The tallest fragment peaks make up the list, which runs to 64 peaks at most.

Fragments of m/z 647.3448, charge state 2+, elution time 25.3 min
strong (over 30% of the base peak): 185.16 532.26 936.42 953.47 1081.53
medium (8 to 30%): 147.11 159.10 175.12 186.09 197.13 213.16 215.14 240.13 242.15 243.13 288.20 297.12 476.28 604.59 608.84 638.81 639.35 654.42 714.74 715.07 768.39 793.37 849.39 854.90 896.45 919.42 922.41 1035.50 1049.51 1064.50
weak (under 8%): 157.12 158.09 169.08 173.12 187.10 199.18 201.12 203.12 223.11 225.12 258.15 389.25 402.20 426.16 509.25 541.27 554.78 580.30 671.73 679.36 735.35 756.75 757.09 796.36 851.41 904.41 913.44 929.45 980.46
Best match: VLQGQEYSTLR [99%]
Chemical formula: C56H92N16O19 | Calculated monoisotopic mass: 1292.6725 Da | Intensity explained: 53% | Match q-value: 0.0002 | Precursor neutral mass: 1292.675 Da
Matched peaks: y8 = 953.47; y9 = 1081.53; y9-H2O^2 = 532.26; a2 = 185.16; y9-NH3 = 1064.50; int TL = 215.14; y5 = 639.35; y4 = 476.28; y6 = 768.39; b2 = 213.16; y7 = 896.45; y1 = 175.12; int TL-H2O = 197.13; int LQ = 242.15; int QG = 186.09; y2 = 288.20; y9^2 = 541.27; y3 = 389.25; y1-NH3 = 158.09

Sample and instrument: The sample was prepared from Arabidopsis thaliana. Recorded for this sample: strain: PSB-D; material: cell suspension culture. Protease for the digest: trypsin. Tandem mass spectra were obtained on Q Exactive.